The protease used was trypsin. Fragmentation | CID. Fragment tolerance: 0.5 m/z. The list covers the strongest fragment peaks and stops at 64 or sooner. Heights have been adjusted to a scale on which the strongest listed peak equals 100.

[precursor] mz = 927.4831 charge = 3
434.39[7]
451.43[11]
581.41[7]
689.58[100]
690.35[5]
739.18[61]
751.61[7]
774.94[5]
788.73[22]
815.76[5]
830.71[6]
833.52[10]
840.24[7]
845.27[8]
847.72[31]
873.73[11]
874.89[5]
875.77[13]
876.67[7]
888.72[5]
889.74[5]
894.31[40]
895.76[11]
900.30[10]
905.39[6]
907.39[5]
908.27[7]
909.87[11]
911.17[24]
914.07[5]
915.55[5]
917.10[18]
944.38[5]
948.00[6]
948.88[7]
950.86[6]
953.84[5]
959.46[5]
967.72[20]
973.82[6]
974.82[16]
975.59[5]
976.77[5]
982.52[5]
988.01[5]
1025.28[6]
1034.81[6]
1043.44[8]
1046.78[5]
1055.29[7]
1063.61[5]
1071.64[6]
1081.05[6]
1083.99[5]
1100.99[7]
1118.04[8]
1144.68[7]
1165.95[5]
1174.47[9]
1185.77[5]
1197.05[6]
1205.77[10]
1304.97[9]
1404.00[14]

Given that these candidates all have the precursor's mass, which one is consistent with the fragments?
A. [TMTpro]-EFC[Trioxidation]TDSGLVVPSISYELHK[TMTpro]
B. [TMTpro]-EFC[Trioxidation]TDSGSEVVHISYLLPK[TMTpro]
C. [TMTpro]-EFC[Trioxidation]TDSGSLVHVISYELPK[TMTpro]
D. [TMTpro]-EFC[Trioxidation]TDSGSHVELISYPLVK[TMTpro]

Answer: A
A count of matched b and y ions gives 21 for A, 14 for B, 15 for C and 13 for D.

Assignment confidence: 0.90
Fragment ions: y9(2+) (689.58), y10(2+) (739.18), b14(2+) (894.31), y11(2+) (788.73), y14(2+) (917.10), y15(2+) (974.82), b10 (1404.00), y1 (451.43), y13(2+) (873.73), b4 (833.52), b8 (1205.77), y18(2+) (1174.47), b9 (1304.97), y12(2+) (845.27), b1 (434.39), y17(2+) (1100.99), b2 (581.41), y16(2+) (1025.28), y4 (830.71)